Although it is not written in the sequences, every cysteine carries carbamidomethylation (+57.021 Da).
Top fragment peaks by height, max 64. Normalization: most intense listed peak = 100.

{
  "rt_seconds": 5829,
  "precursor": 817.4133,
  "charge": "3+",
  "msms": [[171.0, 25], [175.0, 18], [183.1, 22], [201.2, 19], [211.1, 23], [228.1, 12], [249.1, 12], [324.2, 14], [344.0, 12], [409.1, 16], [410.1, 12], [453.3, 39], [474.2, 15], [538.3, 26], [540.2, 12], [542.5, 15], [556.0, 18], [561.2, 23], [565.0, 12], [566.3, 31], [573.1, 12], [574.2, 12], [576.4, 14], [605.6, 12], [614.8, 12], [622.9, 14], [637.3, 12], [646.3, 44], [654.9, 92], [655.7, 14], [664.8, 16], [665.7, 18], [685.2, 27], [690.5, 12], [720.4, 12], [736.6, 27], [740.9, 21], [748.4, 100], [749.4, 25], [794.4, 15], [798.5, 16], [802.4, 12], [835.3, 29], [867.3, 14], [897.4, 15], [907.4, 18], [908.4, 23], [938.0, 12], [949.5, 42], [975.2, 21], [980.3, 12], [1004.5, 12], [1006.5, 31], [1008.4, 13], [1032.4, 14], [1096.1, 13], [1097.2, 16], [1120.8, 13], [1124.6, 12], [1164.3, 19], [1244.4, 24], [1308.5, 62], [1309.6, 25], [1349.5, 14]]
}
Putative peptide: AGVPLIEIVSYPDM[+15.9949]NSPIEAYR
Match confidence: 0.90
Mods: oxidation on M14; Formula: C110H172N26O35S; Precursor mass error: -0.8 ppm; Matched intensity: 35%; Bonds covered: 9 of 21; Source protein: Aspartyl/glutamyl-tRNA(Asn/Gln) amidotransferase subunit B (gatB, D6GSC1); Protein positions: 146-167; Residues the ladder does not order: A1-V3, P4-S10, P12-M14, P17-I18, A20-Y21
Peak assignments:
  748.4 y6
  654.9 y11++
  1308.5 y11
  949.5 y8
  835.3 y7
  736.6 y12++
  538.3 y4
  1309.6 y11 13C
  749.4 y6 13C
  175.0 y1
  409.1 y3
  1124.6 b11-H2O
  228.1 b3

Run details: Species sampled: Filifactor alocis. Sample conditions: material: cells; medium: fastidious anaerobe agar; time: 3 days; extract: tryptic digest (PreOmics iST). Digestion enzyme: trypsin. These are HCD spectra acquired on Orbitrap Fusion. Fragment tolerance: 0.5 m/z.